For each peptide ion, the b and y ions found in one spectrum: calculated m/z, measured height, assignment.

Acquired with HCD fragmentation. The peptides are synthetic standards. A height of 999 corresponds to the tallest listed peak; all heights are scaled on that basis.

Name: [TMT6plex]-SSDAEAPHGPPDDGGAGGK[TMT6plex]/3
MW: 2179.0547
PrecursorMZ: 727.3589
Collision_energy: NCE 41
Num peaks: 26
317.202 50 b1+
376.276 70 y1+
404.234 40 b2+
433.297 80 y2+
490.319 250 y3+
501.756 110 y9++
512.748 80 b8++
519.261 420 b3+
541.259 60 b9++
550.283 300 y10++
561.356 100 y4+
578.793 20 y11++
590.298 300 b4+
618.377 110 y5+
647.323 20 y12++
675.399 390 y6+
695.825 20 b12++
719.341 909 b5+
790.378 999 b6+
887.431 70 b7+
905.453 120 y8+
1002.505 250 y9+
1024.490 60 b8+
1081.511 30 b9+
1099.558 80 y10+
1156.580 90 y11+

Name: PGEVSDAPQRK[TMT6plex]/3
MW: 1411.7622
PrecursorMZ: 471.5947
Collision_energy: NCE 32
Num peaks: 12
155.081 110 b2+
284.124 150 b3+
376.276 30 y1+
379.248 30 y4++
383.193 40 b4+
414.766 559 y5++
472.280 130 y6++
515.796 320 y7++
565.330 300 y8++
585.251 30 b6+
629.851 250 y9++
658.362 999 y10++

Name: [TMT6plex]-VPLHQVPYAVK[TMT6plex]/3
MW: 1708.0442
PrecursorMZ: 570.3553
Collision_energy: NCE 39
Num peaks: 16
329.239 260 b1+
338.721 599 b4++
376.276 380 y1+
402.750 999 b5++
403.752 110 y5++
426.291 60 b2+
452.284 70 b6++
475.344 240 y2+
539.375 709 b3+
546.381 330 y3+
676.434 270 b4+
709.445 140 y4+
804.493 70 b5+
806.497 529 y5+
903.561 20 b6+
905.566 40 y6+

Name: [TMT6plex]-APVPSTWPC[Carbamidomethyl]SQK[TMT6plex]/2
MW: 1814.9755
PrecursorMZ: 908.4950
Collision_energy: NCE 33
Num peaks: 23
301.207 899 b1+
376.276 230 y1+
398.260 180 b2+
497.328 719 b3+
504.334 90 y2+
517.768 30 y6++
591.366 130 y3+
660.334 230 y9++
681.413 50 b5+
709.869 20 y10++
751.397 50 y4+
758.395 90 y11++
782.461 120 b6+
848.450 999 y5+
968.540 140 b7+
1034.529 160 y6+
1135.577 70 y7+
1222.609 60 y8+
1225.624 20 b9+
1319.661 460 y9+
1418.730 20 y10+
1440.714 20 b11+
1515.783 170 y11+

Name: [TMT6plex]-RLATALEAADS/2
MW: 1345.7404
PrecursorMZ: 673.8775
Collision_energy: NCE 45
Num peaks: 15
106.050 150 y1+
221.077 230 y2+
371.742 569 b5++
386.271 160 b1+
428.284 500 b6++
492.806 999 b7++
499.355 30 b2+
528.324 180 b8++
570.393 50 b3+
621.356 30 b10++
671.440 150 b4+
742.477 390 b5+
855.561 180 b6+
984.604 260 b7+
1055.641 30 b8+